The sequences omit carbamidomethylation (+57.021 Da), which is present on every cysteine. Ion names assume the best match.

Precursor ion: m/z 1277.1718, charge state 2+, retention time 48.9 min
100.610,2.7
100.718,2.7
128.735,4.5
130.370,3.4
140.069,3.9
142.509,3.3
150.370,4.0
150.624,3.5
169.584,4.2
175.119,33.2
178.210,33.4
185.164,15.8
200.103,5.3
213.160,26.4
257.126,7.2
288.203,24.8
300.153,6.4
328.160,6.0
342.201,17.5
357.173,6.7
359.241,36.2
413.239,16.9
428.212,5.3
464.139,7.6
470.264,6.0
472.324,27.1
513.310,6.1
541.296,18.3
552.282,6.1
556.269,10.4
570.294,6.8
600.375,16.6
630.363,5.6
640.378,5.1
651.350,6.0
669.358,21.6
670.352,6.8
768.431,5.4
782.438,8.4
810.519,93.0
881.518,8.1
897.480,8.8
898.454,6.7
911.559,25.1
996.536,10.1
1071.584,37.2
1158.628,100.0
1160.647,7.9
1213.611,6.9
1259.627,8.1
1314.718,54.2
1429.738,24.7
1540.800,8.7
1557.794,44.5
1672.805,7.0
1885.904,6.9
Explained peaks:
175.12  y1 +R
288.20  y2 +L
359.24  y3 +A
472.32  y4 +L
600.38  y5 +Q
810.52  y7 +PL
911.56  y8 +T
1071.58  y9 +C
1158.63  y10 +S
1314.72  y12 +GV
1429.74  y13 +D
1557.79  y14 +Q
213.16  b2 +LV
342.20  b3 +E
413.24  b4 +A
470.26  b5 +G
541.30  b6 +A
669.36  b7 +Q
782.44  b8 +L
897.48  b9 +D
996.54  b10 +V
1540.80  y14-NH3
651.35  b7-H2O
185.16  a2
513.31  a6
200.10  internal-AQ
257.13  internal-GAQ
300.15  internal-VEA
328.16  internal-AGAQ
357.17  internal-QLD
428.21  internal-AQLD
670.35  b7 13C
Best candidate: LVEAGAQLDVQDGVSCTPLQLALR 99%
Modified residues: only the fixed ones
Elemental formula: C109H185N31O37S
Monoisotopic mass: 2552.3268 Da
Share of listed intensity explained: 82%
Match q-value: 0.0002
Peptide ends: one end was not made by the enzyme
Residues the ladder does not order: L1-V2, G13-V14, P18-L19

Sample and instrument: Conditions of this sample: run type: standard; material: synthetic tryptic peptide pool. Spectra were acquired by HCD fragmentation; the instrument was Orbitrap Fusion ETD. No biological sample was used; the peptides were synthesised.